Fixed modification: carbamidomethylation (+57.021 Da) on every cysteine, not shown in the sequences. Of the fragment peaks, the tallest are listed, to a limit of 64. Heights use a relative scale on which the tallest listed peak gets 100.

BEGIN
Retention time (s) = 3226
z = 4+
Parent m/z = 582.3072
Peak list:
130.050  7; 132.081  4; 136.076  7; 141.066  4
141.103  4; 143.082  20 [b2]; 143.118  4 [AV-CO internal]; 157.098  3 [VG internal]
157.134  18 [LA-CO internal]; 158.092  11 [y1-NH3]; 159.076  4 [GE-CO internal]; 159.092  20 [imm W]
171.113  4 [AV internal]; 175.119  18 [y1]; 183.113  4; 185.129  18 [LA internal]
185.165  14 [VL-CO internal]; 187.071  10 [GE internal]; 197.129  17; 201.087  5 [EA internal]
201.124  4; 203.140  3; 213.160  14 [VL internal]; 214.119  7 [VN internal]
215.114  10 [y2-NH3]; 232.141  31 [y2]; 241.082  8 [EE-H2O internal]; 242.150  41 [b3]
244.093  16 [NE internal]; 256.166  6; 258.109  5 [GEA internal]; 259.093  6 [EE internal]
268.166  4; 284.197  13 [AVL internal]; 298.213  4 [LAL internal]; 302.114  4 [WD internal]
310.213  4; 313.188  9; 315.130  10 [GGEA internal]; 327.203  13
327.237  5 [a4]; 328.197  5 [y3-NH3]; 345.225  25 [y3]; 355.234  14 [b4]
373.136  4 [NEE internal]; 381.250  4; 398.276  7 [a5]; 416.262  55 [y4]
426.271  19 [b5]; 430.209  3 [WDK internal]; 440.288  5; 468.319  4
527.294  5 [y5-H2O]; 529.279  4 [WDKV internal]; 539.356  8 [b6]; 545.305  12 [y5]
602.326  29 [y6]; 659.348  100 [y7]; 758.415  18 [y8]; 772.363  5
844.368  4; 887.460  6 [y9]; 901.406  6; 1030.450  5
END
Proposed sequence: AAVLALWDKVNEEEVGGEALGR
How sure: 99%
PTMs: none | Elemental formula: C102H164N28O34 | Precursor mass error: +1.4 ppm | Matched intensity: 84% | Cleavages seen: 14 of 21 | Taxon: Equus caballus | Precursor neutral mass: 2325.200 Da

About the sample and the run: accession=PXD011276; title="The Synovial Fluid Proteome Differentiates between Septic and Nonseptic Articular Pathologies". The sample comes from Equus caballus. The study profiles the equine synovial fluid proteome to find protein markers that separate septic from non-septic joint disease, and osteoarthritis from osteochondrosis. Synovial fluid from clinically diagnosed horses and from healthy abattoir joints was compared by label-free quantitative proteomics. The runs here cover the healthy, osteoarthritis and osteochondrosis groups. Sample details: material: synovial fluid; health: osteoarthritis; extract: ProteoMiner low-abundance protein enrichment, on-bead tryptic digest. Peptides were produced with trypsin as the protease. Source instrument: Q Exactive.